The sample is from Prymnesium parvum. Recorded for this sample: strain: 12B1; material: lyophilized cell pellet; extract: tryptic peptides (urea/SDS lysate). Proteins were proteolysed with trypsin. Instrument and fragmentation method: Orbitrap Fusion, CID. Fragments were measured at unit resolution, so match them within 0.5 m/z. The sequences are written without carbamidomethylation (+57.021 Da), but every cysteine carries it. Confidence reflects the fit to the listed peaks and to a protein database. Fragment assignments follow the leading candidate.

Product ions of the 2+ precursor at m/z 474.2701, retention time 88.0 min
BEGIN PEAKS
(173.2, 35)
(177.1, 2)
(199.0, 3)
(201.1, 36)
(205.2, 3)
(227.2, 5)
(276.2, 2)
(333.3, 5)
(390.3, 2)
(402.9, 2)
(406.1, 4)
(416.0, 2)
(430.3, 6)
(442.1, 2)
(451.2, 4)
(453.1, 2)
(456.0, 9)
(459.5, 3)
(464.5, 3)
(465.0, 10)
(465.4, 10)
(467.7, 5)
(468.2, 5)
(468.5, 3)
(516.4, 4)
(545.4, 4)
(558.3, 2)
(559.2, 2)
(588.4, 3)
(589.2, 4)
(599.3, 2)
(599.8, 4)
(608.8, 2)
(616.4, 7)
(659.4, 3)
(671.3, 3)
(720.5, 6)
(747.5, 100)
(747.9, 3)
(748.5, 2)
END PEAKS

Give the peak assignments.
333.3 is y2 +WK | 545.4 is y4 +LV | 616.4 is y5 +A | 747.5 is y6 +M | 201.1 is b2 +TV | 516.4 is b5 +MAL | 173.2 is a2 | 465.0 is precursor-H2O 2+

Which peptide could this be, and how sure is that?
{"TVMALVWK": 0.95}

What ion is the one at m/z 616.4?
What appears at m/z 616.4 is y5, namely the last 5 residues (ALVWK), charge 1+.

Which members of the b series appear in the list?
b2 and b5.

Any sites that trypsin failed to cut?
No site was missed.